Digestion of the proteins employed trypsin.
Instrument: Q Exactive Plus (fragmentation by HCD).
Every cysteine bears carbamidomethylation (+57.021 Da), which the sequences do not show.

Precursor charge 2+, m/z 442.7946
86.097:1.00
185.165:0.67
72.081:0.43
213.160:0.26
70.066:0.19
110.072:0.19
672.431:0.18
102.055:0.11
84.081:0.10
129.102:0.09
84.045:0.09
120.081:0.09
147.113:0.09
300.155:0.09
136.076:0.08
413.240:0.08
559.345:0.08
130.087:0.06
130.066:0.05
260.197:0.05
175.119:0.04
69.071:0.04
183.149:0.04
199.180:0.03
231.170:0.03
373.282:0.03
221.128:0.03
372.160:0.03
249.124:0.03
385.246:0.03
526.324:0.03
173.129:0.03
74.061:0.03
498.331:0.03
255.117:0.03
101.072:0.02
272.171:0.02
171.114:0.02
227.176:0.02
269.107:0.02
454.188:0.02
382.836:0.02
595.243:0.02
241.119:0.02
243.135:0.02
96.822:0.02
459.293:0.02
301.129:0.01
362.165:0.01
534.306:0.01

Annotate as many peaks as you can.
147.113 = y1, 260.197 = y2, 373.282 = y3, 559.345 = y5, 672.431 = y6, 213.160 = b2, 129.102 = y1-H2O, 130.087 = y1-NH3, 185.165 = a2, 171.114 = internal-IG, 199.180 = internal-LL-CO, 227.176 = internal-LL, 243.135 = internal-EL, 300.155 = internal-IGE, 413.240 = internal-IGEL, 72.081 = imm(V), 84.045 = imm(E-H2O), 84.081 = imm(K-NH3), 86.097 = imm(L/I), 102.055 = imm(E)

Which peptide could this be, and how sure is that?
* IVIGELLK (98%)

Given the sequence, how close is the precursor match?
+0.4 ppm, based on a calculated m/z of 442.7944.